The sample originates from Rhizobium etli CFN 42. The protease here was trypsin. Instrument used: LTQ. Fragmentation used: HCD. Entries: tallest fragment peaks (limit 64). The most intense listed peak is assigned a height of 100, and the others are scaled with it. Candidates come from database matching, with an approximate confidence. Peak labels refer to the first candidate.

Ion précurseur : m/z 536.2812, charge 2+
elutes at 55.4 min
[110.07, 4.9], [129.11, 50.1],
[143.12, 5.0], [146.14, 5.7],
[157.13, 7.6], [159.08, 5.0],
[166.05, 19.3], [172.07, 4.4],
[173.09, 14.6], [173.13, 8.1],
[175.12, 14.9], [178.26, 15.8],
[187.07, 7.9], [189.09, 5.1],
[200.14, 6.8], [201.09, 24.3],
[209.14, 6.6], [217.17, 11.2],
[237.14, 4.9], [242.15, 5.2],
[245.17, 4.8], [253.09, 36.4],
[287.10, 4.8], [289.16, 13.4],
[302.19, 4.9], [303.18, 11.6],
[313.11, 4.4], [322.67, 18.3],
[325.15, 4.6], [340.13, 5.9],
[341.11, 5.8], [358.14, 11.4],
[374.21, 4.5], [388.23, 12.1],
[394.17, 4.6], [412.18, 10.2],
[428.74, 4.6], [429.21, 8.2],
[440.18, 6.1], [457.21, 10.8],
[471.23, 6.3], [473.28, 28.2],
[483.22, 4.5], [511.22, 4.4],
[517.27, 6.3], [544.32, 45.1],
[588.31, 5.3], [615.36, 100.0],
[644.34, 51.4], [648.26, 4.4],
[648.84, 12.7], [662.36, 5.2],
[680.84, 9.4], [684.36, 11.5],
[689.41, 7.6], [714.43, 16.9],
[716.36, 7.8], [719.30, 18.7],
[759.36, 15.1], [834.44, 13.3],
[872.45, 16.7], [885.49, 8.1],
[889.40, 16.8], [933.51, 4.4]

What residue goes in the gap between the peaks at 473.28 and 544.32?
Subtraction gives 71.04, which matches the residue mass of alanine (A) (71.04).

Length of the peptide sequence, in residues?
The peptide is 12 residues long.

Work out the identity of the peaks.
a(2) at 159.08 | y(1) at 175.12 | b(2) at 187.07 | int. VAA at 242.15 | int. DGN at 287.10 | y(3) at 303.18 | b(4)-H2O at 340.13 | b(4)-NH3 at 341.11 | b(4) at 358.14 | a(5) at 429.21 | b(5)-NH3 at 440.18 | b(5) at 457.21 | y(5) at 473.28 | b(6)-NH3 at 511.22 | y(6) at 544.32 | y(7) at 615.36 | y(8) at 714.43 | y(10) at 885.49

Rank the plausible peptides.
  ADGNVAAGLAGR - firm